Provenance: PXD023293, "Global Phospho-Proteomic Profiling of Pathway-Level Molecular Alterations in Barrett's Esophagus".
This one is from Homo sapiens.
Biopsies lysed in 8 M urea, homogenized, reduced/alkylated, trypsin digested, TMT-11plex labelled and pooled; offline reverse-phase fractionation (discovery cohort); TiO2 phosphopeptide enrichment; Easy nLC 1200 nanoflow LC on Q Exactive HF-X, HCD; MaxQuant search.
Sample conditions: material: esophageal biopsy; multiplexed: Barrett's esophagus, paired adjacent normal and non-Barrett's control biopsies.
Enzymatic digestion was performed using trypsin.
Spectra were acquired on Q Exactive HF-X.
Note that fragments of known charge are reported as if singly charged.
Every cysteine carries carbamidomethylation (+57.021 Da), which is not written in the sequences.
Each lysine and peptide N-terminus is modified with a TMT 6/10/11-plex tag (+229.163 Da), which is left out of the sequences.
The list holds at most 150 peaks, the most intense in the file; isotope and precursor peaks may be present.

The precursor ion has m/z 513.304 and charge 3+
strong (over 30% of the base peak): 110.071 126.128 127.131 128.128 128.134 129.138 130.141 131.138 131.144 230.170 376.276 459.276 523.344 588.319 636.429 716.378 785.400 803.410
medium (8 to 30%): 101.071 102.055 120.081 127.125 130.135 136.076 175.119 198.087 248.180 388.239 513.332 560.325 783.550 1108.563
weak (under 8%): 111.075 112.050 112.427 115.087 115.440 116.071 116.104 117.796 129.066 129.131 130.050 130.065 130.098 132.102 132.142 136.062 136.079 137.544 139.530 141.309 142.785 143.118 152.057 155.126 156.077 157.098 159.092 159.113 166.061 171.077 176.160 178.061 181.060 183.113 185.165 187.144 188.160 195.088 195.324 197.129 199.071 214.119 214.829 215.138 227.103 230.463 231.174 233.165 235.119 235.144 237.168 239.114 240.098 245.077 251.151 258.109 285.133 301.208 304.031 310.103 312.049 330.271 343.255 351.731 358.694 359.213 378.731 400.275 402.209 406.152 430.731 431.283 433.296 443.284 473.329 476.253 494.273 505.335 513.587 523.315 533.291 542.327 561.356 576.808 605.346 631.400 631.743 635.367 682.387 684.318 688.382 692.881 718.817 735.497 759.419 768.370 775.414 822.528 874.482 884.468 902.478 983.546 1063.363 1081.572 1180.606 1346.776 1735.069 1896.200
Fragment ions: 376.276 (y1 +K); 523.344 (y2 +F); 636.429 (y3 +L); 735.497 (y4 +V); 822.528 (y5 +S); 301.208 (b1 +A); 388.239 (b2 +S); 459.276 (b3 +A); 588.319 (b4 +E); 716.378 (b5 +Q); 803.410 (b6 +S); 902.478 (b7 +V); 505.335 (y2-18); 785.400 (b6-18); 884.468 (b7-18); 431.283 (a3); 560.325 (a4); 688.382 (a5); 775.414 (a6); 874.482 (a7); 240.098 (internal-EQ-18); 258.109 (internal-EQ); 101.071 (imm(Q)); 102.055 (imm(E)); 120.081 (imm(F)); 230.170 (intact tag); 126.128 (reporter ion); 127.125 (reporter ion); 127.131 (reporter ion); 128.128 (reporter ion); 128.134 (reporter ion); 129.131 (reporter ion); 129.138 (reporter ion); 130.135 (reporter ion); 130.141 (reporter ion); 131.138 (reporter ion); 131.144 (reporter ion); 132.142 (reporter ion 13C); 231.174 (intact tag 13C)
Likeliest peptide: ASAEQSVLFK - 0.99
Monoisotopic mass: 1536.8917 Da
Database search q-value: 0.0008
Protein: Beta/gamma crystallin domain-containing protein 1 (CRYBG1, Q9Y4K1)
Residues: 1192-1201
Taxon: Homo sapiens